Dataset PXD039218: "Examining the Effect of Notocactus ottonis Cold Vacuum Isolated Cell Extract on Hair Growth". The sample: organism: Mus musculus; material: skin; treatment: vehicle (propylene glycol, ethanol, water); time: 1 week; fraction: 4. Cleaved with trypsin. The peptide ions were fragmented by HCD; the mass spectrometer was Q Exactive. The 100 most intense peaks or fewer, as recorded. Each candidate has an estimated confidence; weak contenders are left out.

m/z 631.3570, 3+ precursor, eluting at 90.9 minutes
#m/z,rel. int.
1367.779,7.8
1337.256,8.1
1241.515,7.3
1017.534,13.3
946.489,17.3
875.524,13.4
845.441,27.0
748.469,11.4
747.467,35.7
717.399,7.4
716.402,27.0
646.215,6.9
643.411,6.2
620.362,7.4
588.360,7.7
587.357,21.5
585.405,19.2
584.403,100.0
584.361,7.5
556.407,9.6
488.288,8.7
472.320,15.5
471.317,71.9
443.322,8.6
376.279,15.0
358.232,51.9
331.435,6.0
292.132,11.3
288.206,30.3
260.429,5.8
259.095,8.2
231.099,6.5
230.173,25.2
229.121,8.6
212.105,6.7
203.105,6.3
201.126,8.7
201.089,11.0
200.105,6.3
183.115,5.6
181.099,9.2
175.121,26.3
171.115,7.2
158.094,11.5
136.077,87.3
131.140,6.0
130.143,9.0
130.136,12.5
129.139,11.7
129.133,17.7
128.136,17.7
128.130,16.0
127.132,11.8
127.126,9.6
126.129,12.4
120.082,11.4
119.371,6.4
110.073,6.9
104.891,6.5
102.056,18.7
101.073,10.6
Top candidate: [+229.1629]-QLLYQATEEVAELR (99%)
Mods: a TMT 6/10/11-plex tag on the N-terminus; Formula: C81[13C]4H139N20[15N]O27; Error: +12.6 ppm; Intensity explained: 86%; Bond coverage: 12 of 13; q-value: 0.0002; Order not shown by the fragments: A11-E12
Peak labels: b3+ = 584.40, imm. Y = 136.08, b2+ = 471.32, b1+ = 358.23, b4+ = 747.47, y2+ = 288.21, y7+ = 845.44, y6+ = 716.40, y1+ = 175.12, whole tag = 230.17, y5+ = 587.36, b3+ 13C = 585.41, imm. E = 102.06, tag reporter = 128.14, tag reporter = 129.13, y8+ = 946.49, tag reporter = 128.13, b2+ 13C = 472.32, b5+ = 875.52, y9+ = 1017.53, tag reporter = 130.14, tag reporter = 126.13, tag reporter = 127.13, tag reporter = 129.14, y1-NH3+ = 158.09, b4+ 13C = 748.47, internal YQ = 292.13, internal AE = 201.09, imm. Q = 101.07, a3+ = 556.41, tag reporter = 127.13, tag reporter = 130.14, internal EV-CO = 201.13, y4+ = 488.29, internal EV = 229.12, a2+ = 443.32, internal EE = 259.10, y5+ 13C = 588.36, internal VA = 171.12, internal TE = 231.10, internal TE-CO = 203.11, internal QA = 200.11, tag reporter = 131.14